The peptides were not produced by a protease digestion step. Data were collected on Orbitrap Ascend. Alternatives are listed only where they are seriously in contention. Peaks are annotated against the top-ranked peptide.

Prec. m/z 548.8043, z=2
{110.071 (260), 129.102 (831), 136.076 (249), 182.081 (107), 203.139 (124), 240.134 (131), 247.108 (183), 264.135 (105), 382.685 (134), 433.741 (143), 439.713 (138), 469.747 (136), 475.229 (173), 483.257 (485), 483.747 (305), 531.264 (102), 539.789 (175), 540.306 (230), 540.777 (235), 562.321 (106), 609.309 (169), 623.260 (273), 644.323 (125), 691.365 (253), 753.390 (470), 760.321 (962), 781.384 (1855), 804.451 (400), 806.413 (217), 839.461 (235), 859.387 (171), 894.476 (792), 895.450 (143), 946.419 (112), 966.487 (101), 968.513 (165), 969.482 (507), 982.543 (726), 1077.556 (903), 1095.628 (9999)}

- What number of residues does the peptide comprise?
  The peptide is 10 residues long.

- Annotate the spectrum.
  203.139: y2 +AL
540.306: y5 +SHL
839.461: y8 +VEA
968.513: y9 +E
644.323: b6
781.384: b7 +H
894.476: b8 +L
483.257: b9^2 +A
240.134: b2-H2O
382.685: b7-NH3^2
753.390: a7
539.789: precursor-H2O^2
110.071: imm H

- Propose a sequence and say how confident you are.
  {"KEVEASHLAL": "firm, 99%"}

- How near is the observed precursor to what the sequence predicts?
  The theoretical m/z is 548.8035, which gives an error of +1.5 ppm.

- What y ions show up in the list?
  y2, y5, y8 and y9.